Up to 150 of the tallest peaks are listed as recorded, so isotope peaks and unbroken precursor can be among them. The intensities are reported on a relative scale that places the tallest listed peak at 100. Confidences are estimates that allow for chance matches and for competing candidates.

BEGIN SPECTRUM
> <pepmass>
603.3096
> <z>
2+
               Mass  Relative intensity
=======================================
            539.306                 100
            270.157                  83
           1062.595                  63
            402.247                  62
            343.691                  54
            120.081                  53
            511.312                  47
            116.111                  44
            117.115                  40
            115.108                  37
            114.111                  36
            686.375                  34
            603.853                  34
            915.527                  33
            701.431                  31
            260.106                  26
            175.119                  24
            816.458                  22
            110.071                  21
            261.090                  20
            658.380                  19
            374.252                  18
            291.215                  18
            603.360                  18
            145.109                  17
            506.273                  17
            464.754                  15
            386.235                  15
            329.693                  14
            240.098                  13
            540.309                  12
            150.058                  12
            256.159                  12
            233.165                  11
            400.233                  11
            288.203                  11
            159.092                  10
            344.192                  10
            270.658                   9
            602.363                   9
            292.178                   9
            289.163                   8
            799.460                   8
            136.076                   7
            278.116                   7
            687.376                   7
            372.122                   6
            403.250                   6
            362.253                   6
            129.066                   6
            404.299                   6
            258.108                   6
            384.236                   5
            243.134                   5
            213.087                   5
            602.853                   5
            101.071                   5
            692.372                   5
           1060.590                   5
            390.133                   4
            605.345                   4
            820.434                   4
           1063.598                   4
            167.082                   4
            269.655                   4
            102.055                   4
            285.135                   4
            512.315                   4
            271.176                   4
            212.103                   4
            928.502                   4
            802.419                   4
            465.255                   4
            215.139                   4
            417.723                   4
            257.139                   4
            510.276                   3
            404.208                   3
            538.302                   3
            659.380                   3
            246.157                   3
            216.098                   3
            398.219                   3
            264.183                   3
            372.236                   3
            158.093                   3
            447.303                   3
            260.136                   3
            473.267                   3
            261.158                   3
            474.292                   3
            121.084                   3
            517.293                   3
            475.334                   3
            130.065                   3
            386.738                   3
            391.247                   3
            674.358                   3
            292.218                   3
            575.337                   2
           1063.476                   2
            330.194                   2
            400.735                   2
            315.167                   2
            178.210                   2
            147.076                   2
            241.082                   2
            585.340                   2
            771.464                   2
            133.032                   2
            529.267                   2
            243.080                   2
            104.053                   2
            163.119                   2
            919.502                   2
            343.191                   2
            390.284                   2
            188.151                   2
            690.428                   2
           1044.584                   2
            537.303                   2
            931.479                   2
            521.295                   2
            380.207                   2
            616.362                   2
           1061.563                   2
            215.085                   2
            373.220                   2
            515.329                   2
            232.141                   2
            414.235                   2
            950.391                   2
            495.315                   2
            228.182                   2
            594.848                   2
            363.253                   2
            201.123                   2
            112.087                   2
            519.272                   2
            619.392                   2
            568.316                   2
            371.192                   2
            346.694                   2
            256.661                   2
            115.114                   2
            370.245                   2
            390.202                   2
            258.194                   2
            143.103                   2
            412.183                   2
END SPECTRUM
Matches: {"[+144.1021]-GSLHFIEQM": 0.99}
PTMs: an iTRAQ 4-plex tag on the N-terminus
Formula: C51[13C]3H84N13[15N]O15S
Theoretical neutral mass: 1204.6032 Da
Mass error: +1.2 ppm
Bond coverage: 7 of 8
Protein match: Adhesion G-protein coupled receptor G2 (Adgrg2, Q8CJ12)
Residues: 1001-1009
Organism: Mus musculus
What each peak is: 150.058 = y1+; 278.116 = y2+; 289.163 = b2+; 402.247 = b3+; 539.306 = b4+; 270.157 = b4++; 686.375 = b5+; 343.691 = b5++; 799.460 = b6+; 400.233 = b6++; 928.502 = b7+; 464.754 = b7++; 260.106 = y2-H2O+; 261.090 = y2-NH3+; 390.133 = y3-NH3+; 384.236 = b3-H2O+; 521.295 = b4-H2O+; 374.252 = a3+; 511.312 = a4+; 658.380 = a5+; 771.464 = a6+; 201.123 = int. SL; 215.139 = int. IE-CO; 233.165 = int. FI-CO; 240.098 = int. EQ-H2O; 243.134 = int. IE; 257.139 = int. HF-CO; 258.108 = int. EQ; 261.158 = int. FI; 285.135 = int. HF; 371.192 = int. IEQ; 390.202 = int. FIE; 398.219 = int. LHF; 101.071 = Q immonium; 102.055 = E immonium; 104.053 = M immonium; 110.071 = H immonium; 120.081 = F immonium; 145.109 = tag ion; 114.111 = reporter ion; 115.108 = reporter ion; 115.114 = reporter ion; 116.111 = reporter ion; 117.115 = reporter ion; 121.084 = F immonium M+1; 270.658 = b4++ M+1; 344.192 = b5++ M+1; 400.735 = b6++ M+1; 403.250 = b3+ M+1; 465.255 = b7++ M+1; 512.315 = a4+ M+1; 540.309 = b4+ M+1; 659.380 = a5+ M+1; 687.376 = b5+ M+1

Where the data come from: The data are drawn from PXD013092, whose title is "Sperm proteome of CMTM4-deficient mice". The biological material was derived from Mus musculus. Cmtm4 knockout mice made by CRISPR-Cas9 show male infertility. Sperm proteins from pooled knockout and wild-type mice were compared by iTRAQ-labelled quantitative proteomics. Sample details: material: sperm; itraq mix: Cmtm4 knockout and wild type. Cleaved with trypsin. The mass spectrometer used for acquisition was Q Exactive.